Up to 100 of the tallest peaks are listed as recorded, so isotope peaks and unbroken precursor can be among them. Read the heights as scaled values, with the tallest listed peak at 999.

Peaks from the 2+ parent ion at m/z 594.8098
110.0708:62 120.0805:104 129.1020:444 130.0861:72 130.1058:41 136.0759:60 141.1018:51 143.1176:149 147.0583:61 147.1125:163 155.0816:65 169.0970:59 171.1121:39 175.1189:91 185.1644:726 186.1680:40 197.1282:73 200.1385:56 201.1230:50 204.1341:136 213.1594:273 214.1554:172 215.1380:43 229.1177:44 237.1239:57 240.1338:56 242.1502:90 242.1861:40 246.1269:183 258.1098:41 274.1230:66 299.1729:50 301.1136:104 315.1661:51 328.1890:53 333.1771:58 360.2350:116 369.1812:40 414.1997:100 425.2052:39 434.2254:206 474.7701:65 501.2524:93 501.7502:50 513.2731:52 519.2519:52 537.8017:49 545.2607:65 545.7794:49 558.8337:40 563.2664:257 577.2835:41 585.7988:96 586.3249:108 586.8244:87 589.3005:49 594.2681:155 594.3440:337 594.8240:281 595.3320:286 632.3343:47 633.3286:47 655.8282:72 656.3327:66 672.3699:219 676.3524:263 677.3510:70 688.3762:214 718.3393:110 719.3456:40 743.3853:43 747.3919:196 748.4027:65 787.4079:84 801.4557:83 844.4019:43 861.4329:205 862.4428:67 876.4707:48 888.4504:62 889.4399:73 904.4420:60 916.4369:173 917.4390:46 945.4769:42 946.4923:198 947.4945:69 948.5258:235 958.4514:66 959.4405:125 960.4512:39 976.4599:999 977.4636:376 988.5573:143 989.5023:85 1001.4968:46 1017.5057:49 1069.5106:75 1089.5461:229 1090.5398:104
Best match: VLDNAIETE[+57.0215]K
Confidence in the match: 0.75
Runners-up: other, 0.25
Precursor neutral mass: 1187.605 Da
Fragment matches: 129.1020: y1-H2O, 130.0861: y1-NH3, 130.1058: y1-H2O isotope, 147.1125: y1, 185.1644: a2, 186.1680: a2 isotope, 201.1230: internal LD-CO, 213.1594: b2, 229.1177: internal LD, 299.1729: internal NAI, 301.1136: internal DNA, 315.1661: y2-H2O, 328.1890: b3, 333.1771: y2, 414.1997: internal LDNA, 425.2052: b4-NH3, 434.2254: y3, 513.2731: b5, 545.2607: y4-H2O, 563.2664: y4, 585.7988: precursor-H2O 2+, 676.3524: y5, 677.3510: y5 isotope, 747.3919: y6, 844.4019: y7-NH3, 861.4329: y7, 862.4428: y7 isotope, 958.4514: y8-H2O, 959.4405: y8-NH3, 960.4512: y8-NH3 isotope, 976.4599: y8, 977.4636: y8 isotope, 1089.5461: y9, 1090.5398: y9 isotope

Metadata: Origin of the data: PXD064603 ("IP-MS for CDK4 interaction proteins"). Sample: Homo sapiens. Sample details: strain: HEK-293T; material: cells; genotype: Flag-CDK4 overexpression; treatment: anti-Flag immunoprecipitation; time: 48 h after transfection; extract: Flag M2-agarose pull-down, SDS-PAGE. Protein cleavage by trypsin. Fragmentation by HCD; spectra measured on Orbitrap Fusion Lumos.